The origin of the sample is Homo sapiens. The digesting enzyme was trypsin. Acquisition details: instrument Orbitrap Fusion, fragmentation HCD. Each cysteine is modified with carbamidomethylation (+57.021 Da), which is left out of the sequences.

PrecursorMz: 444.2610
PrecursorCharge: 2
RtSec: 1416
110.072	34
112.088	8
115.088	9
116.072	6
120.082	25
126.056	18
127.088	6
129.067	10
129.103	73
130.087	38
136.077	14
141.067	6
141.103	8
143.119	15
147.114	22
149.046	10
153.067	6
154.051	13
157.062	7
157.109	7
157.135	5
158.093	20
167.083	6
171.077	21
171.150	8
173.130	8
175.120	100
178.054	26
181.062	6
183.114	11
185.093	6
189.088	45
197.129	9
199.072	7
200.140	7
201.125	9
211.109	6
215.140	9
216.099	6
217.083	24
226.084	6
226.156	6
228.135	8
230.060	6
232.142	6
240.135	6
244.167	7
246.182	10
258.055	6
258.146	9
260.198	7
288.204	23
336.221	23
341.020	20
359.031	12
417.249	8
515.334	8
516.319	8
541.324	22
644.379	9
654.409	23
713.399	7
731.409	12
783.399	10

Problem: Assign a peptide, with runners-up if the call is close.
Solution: ESLRNLR 90%

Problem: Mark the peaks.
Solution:
mz,ion
175.120,y1+
288.204,y2+
336.221,y5++
217.083,b2+
713.399,b6+
157.109,y1-H2O+
158.093,y1-NH3+
541.324,y4-NH3+
654.409,y5-NH3+
199.072,b2-H2O+
189.088,a2+
112.088,R-NH3 immonium

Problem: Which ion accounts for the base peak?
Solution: What appears at m/z 175.120 is y1+, namely the last residue (R), charge 1+.

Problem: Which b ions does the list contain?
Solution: b2 and b6.

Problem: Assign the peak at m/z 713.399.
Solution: The peak at m/z 713.399 is b6+: the first 6 residues (ESLRNL), charge 1+.